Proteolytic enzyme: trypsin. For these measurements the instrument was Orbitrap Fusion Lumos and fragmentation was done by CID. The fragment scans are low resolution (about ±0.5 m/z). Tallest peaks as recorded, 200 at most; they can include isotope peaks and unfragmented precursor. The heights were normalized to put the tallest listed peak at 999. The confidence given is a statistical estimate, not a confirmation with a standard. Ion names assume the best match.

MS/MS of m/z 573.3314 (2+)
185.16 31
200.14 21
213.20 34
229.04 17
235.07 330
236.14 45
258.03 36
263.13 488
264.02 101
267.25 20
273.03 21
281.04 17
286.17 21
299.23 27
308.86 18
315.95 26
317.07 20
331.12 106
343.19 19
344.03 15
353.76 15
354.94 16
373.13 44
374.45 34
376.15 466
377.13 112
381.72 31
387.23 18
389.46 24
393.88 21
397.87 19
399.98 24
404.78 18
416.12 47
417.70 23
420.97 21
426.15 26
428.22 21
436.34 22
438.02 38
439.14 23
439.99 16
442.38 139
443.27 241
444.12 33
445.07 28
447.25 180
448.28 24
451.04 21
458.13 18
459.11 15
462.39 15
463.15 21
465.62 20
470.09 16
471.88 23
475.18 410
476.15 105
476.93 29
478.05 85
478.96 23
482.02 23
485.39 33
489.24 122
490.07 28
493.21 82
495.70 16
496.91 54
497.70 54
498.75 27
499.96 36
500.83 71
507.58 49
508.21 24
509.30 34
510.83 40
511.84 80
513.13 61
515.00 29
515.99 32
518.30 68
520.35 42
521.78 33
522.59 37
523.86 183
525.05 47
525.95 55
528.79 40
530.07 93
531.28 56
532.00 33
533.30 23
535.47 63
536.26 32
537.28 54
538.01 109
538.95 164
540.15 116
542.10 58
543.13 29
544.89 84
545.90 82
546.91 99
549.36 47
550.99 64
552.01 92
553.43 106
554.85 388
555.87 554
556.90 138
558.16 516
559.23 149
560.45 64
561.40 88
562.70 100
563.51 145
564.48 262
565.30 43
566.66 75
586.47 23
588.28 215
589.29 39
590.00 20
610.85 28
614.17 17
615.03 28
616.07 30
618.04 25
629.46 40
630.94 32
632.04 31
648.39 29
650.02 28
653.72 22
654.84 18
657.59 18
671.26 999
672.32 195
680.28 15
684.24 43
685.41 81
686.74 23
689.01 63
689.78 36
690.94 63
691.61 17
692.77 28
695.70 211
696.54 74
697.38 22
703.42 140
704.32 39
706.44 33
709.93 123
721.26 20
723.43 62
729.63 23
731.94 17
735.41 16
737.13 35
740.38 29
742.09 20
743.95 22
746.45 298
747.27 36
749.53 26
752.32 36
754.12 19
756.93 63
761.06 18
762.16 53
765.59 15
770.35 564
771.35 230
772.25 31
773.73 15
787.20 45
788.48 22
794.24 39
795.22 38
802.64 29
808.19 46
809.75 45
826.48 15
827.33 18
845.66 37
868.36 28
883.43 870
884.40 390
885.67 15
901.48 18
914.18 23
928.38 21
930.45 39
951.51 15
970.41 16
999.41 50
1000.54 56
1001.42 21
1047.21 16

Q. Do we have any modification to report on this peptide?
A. No.

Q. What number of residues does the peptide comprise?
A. 10 residues in total.

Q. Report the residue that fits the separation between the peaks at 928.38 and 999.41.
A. They sit 71.03 apart, and that matches alanine (A) (residue mass 71.04).

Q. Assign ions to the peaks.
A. y6 at 671.26, y8 at 883.43, y7 at 770.35, y5 at 558.16, b2 at 263.13, b3 at 376.15, b4 at 475.18, y8 isotope at 884.40, a2 at 235.07, p-18^2+ at 564.48, y4 at 443.27, y7 isotope at 771.35, b5 at 588.28, y6 isotope at 672.32, y9^2+ at 523.86, a4 at 447.25, y5 isotope at 559.23, b6 at 703.42, y8^2+ at 442.38, b3 isotope at 377.13, b4 isotope at 476.15, b9 at 999.41, b6 isotope at 704.32, b5 isotope at 589.29, y7-18 at 752.32, y4 isotope at 444.12, y4-17 at 426.15, b8 at 928.38

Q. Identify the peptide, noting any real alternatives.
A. VYLVLDPQAK
Confidence: firm
Close rivals: nothing close

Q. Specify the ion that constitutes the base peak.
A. At m/z 671.26 the ion is y6, which denotes the last 6 residues (LDPQAK), charge 1+.

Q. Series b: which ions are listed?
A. b2, b3, b4, b5, b6, b8 and b9.

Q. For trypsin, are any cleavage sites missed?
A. It has none.

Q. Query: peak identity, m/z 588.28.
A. m/z 588.28 is b5: the first 5 residues (VYLVL), charge 1+.